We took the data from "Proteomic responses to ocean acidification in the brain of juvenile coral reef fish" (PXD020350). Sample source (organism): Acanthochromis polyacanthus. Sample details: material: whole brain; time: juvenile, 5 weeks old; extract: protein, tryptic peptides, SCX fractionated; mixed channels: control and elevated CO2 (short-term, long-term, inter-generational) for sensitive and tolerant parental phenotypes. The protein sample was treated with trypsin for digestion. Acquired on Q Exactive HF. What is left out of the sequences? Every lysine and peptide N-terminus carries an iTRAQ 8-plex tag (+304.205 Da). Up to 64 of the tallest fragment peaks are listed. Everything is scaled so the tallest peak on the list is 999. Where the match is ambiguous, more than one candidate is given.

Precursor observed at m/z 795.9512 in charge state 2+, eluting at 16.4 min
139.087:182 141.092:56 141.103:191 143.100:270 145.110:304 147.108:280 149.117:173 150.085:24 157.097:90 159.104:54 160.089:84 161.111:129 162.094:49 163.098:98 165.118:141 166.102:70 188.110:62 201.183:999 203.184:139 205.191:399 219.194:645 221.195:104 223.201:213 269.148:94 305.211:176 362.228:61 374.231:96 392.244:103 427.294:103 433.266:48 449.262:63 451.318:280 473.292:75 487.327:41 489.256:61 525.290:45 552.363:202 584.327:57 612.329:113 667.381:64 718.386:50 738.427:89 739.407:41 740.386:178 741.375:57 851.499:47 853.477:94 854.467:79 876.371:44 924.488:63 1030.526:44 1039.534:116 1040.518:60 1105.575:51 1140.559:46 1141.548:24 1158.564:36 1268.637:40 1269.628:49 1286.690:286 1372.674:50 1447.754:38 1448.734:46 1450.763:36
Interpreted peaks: 305.211 tag ion, 392.244 b1, 449.262 b2, 451.318 y1, 552.363 y2, 584.327 a3, 612.329 b3, 738.427 y4, 740.386 b4, 853.477 b5, 1039.534 b7
Sequences that fit: {"SGYQLADTK": "firm, 99%"}
Modifications: only the fixed ones | Chemical formula: C56[13C]14H115N17[15N]2O22 | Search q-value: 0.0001 | Source protein: Endoplasmin (A0A3Q1HP72) | Precursor neutral mass: 1589.888 Da | Order not shown by the fragments: A6-D7